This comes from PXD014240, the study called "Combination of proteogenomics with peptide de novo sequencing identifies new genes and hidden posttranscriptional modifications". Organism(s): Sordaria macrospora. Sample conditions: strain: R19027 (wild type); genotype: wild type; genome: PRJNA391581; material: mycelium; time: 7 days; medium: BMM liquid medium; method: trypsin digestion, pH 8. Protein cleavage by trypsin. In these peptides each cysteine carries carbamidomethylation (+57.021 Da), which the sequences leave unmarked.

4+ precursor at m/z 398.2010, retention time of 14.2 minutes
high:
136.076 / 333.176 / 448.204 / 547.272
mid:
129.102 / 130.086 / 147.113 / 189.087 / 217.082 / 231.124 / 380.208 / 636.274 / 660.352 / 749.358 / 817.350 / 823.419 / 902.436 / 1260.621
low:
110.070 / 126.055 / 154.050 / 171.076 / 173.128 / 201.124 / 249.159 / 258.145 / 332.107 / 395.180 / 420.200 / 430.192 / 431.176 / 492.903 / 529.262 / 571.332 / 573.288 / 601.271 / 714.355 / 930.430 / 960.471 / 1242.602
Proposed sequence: LSEDGKHYIVN(deam)GEK (very high)
PTMs: deamidation on N11
Monoisotopic mass: 1588.7733 Da
Precursor mass error: +1.0 ppm
Share of listed intensity explained: 80%
Bonds covered: 10 of 13
Protein match: Cytochrome b5 heme-binding domain-containing protein (SMACR_08743, A0A8S9A0V0)
Assignments: [(147.113, "y1"), (333.176, "y3"), (448.204, "y4"), (547.272, "y5"), (660.352, "y6"), (823.419, "y7"), (960.471, "y8"), (1260.621, "y11"), (492.903, "y13+++"), (201.124, "b2"), (930.430, "b8"), (129.102, "y1-H2O"), (130.086, "y1-NH3"), (258.145, "y2-H2O"), (430.192, "y4-H2O"), (431.176, "y4-NH3"), (529.262, "y5-H2O"), (1242.602, "y11-H2O"), (749.358, "b7-H2O"), (173.128, "a2"), (902.436, "a8"), (189.087, "internal-SE-CO"), (217.082, "internal-SE"), (332.107, "internal-SED"), (110.070, "Imm-H"), (136.076, "Imm-Y")]